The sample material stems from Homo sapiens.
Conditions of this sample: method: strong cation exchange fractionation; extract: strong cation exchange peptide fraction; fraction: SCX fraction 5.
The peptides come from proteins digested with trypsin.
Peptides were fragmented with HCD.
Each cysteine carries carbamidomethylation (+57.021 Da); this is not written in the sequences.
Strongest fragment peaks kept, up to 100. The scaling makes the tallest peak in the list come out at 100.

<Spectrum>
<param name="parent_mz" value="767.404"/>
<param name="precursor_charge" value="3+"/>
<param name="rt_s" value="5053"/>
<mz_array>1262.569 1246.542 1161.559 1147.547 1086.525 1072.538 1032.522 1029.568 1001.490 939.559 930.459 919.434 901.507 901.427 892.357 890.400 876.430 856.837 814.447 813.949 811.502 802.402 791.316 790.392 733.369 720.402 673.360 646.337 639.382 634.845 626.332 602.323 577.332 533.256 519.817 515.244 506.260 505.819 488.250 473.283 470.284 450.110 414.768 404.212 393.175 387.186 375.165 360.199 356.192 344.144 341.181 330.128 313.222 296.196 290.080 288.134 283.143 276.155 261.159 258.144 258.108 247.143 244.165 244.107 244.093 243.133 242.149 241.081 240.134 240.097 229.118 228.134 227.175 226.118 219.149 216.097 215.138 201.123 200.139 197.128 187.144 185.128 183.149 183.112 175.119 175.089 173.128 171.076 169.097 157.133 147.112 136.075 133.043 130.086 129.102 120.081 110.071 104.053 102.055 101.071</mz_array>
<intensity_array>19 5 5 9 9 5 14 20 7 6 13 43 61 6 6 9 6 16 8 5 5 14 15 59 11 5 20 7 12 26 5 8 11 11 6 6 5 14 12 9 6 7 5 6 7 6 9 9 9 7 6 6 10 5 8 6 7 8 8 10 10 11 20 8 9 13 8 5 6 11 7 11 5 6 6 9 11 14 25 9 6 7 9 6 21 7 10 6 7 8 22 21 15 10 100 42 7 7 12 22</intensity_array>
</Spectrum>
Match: AKIKLEQQVDDLEGSLEQEK, probability 0.99
Mods: none
Elemental formula: C98H166N26O37
Monoisotopic mass: 2299.1907 Da
Share of listed intensity explained: 42%
Stretches of unproven order: A1-K2, K4-Q7
Fragment annotation:
y1-18	129.10
y7	790.39
y8	919.43
b11^2	634.85
b2	200.14
Q immonium	101.07
y1	147.11
y11	1262.57
y9	1032.52
E immonium	102.06
y6	733.37
y4	533.26
b10^2	577.33
b3	313.22
y2-18	258.14
y1-17	130.09
y10	1147.55
int(QQV)	356.19
y2	276.16
y5	646.34
int(DDL)	344.14
b2-17	183.11
b8^2	470.28
b9^2	519.82
int(VDD)	330.13
b8	939.56
y3-17	387.19
y8-18	901.43
y3	404.21
y4-18	515.24
b11-17^2	626.33
b7	811.50
b3-17	296.20